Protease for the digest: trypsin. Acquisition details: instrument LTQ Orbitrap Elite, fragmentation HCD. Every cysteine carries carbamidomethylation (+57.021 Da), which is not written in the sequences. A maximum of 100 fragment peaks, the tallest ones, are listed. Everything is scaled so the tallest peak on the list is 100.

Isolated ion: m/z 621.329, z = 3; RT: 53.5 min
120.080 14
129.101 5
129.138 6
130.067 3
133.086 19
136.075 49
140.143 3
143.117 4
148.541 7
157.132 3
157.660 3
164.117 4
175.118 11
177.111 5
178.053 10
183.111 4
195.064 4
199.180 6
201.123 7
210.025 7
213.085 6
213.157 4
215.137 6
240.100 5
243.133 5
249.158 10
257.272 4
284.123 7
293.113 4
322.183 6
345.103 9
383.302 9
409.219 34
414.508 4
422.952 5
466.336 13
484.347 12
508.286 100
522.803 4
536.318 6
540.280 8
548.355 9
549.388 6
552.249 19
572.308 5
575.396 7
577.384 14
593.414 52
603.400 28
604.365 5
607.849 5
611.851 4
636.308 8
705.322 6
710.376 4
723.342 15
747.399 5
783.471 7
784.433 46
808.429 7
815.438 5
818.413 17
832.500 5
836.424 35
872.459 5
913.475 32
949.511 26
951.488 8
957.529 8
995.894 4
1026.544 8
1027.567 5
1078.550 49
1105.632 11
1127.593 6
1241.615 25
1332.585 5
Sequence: GAALDHASLLEYIVSFR - 0.99
Modifications: none
Molecular formula: C85H132N22O25
Stretches of unproven order: G1-A7
Ion assignments:
y1	175.118
y2	322.183
y3	409.219
y4	508.286
y6	784.433
y7	913.475
b7	636.308
b8	723.342
b9	836.424
b10	949.511
b11	1078.550
b12	1241.615
b8-H2O	705.322
b9-H2O	818.413
a9	808.429
internal-SL-H2O	183.111
internal-SL	201.123
internal-LE-CO	215.137
internal-LE	243.133
internal-EY	293.113
Imm-F	120.080
Imm-Y	136.075